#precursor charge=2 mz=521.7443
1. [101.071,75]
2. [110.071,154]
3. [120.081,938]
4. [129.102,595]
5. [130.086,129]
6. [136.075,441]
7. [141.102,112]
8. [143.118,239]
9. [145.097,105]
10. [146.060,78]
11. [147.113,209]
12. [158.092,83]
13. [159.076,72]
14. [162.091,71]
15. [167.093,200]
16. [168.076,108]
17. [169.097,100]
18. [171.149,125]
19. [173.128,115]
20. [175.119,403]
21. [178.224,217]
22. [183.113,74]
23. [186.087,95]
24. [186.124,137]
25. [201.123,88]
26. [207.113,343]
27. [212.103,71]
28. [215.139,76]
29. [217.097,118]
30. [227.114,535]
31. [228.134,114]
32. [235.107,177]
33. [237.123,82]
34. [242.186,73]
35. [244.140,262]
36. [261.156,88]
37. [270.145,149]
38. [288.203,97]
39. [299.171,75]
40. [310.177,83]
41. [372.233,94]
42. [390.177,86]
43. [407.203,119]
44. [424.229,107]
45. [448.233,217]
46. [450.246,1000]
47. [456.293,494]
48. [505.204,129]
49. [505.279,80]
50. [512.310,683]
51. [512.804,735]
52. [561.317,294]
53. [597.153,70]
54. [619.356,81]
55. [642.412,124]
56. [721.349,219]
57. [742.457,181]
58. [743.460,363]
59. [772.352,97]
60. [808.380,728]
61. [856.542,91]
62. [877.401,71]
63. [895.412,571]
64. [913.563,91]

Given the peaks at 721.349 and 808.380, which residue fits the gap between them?
The residue matching the gap of 87.031 is serine (S), residue mass 87.032.

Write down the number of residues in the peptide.
Peptide length = 8 residues.

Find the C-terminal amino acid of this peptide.
The residue is arginine (R).

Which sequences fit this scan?
FSSC(+57.02)LC(+57.02)LR, very high

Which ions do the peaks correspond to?
imm(F) (120.081); y1-17 (158.092); y1 (175.119); a2 (207.113); b2-18 (217.097); b2 (235.107); y2 (288.203); y3 (448.233); y4 (561.317); y5 (721.349); y6 (808.380); y7-18 (877.401); y7 (895.412)

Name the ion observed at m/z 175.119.
You are looking at y1 at m/z 175.119, which corresponds to the last residue (R), charge 1+.

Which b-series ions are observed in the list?
b2.

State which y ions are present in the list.
y1, y2, y3, y4, y5, y6 and y7.

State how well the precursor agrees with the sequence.
Computed m/z 521.7441, giving +0.5 ppm error.